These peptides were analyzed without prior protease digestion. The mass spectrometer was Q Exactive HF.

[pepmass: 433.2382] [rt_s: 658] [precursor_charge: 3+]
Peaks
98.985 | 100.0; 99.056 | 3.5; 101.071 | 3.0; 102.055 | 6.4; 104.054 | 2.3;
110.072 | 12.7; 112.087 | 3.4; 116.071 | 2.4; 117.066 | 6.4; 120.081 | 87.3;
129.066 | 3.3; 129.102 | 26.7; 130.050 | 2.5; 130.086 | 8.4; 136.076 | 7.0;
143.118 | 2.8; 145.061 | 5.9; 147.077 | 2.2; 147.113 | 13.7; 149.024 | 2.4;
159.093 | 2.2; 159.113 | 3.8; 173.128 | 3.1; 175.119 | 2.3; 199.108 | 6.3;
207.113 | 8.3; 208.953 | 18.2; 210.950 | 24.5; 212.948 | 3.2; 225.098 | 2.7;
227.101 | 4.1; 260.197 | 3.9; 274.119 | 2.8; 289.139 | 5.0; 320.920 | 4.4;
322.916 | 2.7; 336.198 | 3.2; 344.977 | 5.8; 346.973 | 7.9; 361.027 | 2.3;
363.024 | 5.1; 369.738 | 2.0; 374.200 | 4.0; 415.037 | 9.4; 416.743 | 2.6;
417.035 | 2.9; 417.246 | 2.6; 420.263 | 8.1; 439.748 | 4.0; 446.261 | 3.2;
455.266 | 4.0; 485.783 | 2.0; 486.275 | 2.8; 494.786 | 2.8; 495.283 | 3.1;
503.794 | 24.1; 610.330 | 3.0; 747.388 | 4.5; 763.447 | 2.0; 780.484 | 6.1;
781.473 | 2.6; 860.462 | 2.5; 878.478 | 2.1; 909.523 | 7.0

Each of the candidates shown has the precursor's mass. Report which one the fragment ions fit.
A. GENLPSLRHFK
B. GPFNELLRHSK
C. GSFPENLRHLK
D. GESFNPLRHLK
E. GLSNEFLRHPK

The answer is GSFPENLRHLK, option C. Matched b and y ion counts: 1 for A, 1 for B, 7 for C, 2 for D and 1 for E.

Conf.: 99%
Ions assigned: immonium E 102.055, immonium H 110.072, immonium R-NH3 112.087, a2 117.066, immonium F 120.081, y1-H2O 129.102, y1-NH3 130.086, b2 145.061, y1 147.113, y2 260.197, b3-H2O 274.119, y8^3 336.198, y7-H2O^2 446.261, y7^2 455.266, y8-H2O^2 494.786, y8-NH3^2 495.283, y8^2 503.794, internal PENLR 610.330, internal PENLRH 747.388, y6 780.484, y7 909.523